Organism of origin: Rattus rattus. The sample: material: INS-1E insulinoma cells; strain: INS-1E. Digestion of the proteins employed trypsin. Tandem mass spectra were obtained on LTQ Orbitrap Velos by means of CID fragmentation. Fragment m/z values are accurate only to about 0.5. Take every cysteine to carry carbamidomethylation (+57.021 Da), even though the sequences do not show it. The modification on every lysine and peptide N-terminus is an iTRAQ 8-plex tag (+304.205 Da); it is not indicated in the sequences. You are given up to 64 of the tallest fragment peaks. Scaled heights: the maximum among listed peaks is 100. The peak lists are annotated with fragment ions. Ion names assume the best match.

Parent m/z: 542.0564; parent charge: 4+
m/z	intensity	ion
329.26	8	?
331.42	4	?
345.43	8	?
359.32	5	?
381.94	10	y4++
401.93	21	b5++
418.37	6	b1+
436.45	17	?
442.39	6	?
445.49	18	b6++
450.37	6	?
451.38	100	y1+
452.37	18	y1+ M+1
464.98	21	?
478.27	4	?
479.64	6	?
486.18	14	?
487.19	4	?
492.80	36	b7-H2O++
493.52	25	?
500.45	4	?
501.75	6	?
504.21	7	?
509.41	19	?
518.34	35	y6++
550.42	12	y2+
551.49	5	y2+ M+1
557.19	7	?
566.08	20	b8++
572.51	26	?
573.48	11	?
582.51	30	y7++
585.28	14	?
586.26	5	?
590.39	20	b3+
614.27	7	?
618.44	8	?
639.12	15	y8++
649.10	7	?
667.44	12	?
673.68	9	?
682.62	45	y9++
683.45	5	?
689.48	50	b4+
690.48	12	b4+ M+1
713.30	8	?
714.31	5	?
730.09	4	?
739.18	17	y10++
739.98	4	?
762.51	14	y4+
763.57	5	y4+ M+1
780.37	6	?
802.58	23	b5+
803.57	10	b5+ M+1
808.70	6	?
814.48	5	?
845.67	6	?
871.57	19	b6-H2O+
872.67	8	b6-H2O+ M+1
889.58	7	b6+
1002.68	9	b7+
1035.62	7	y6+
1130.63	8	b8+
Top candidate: LGDVISIQP(ox)CPDVK
Estimated confidence: medium
Lower-ranked matches: LGDVISIQPCP(ox)DVK (very low)
The peaks do not settle the modification site.
Source protein: Transitional endoplasmic reticulum ATPase (Vcp, P46462)
Protein positions: 96-109
Measured neutral mass: 2164.196 Da